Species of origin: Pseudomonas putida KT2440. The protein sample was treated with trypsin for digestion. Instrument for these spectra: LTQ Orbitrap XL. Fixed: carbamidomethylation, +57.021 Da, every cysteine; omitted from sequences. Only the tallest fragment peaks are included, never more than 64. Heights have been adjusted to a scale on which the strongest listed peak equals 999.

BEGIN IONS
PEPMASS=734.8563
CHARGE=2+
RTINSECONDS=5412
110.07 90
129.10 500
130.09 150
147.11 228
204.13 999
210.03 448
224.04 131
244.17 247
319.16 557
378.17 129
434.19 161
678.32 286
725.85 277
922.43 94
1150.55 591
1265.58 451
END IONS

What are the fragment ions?
147.11 -> y1+ +K, 204.13 -> y2+ +G, 319.16 -> y3+ +D, 434.19 -> y4+ +D, 678.32 -> b5+, 922.43 -> b7+ +PF, 1150.55 -> b9+ +LD, 1265.58 -> b10+ +D, 129.10 -> y1-H2O+, 130.09 -> y1-NH3+, 725.85 -> p-H2O++

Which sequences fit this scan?
RYTQEPFLDDGK [high, 99%]

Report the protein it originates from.
Phosphogluconate dehydratase (edd, A0AAW5HGA8), residues 380 to 391.

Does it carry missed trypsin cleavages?
1 in total, after R1.